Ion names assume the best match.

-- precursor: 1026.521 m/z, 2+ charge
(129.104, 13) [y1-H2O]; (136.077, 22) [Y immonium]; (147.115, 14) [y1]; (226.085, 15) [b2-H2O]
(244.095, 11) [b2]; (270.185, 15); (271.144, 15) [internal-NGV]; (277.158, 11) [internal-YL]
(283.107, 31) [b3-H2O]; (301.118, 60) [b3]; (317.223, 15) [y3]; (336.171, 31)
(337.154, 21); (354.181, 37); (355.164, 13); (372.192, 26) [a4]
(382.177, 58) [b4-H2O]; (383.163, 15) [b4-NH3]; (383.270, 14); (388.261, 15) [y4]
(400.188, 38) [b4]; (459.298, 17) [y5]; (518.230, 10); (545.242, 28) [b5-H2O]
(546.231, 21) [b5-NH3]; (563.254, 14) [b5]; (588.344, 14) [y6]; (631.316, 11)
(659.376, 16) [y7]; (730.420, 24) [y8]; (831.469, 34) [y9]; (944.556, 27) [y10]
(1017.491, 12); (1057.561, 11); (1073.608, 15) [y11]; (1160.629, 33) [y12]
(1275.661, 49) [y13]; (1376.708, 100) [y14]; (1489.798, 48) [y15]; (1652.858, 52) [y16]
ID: ENGVYLTDSELTAAEAAAVK
Chance of being right: 99%
Other contenders: none
PTMs: none; Calculated monoisotopic mass: 2051.0059 Da; Matched intensity: 83%; Backbone bonds with an ion: 17 of 19

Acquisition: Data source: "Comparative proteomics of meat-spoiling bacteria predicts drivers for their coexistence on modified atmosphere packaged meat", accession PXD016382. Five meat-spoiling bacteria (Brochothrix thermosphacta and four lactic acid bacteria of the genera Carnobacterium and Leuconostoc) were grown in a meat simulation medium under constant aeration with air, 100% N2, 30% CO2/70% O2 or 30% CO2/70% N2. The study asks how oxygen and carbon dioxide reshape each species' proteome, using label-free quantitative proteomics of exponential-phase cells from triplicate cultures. Experimental condition: material: bacterial cells; medium: meat simulation medium; time: exponential growth phase. enzyme=trypsin. Run on Q Exactive HF-X, fragmented with HCD.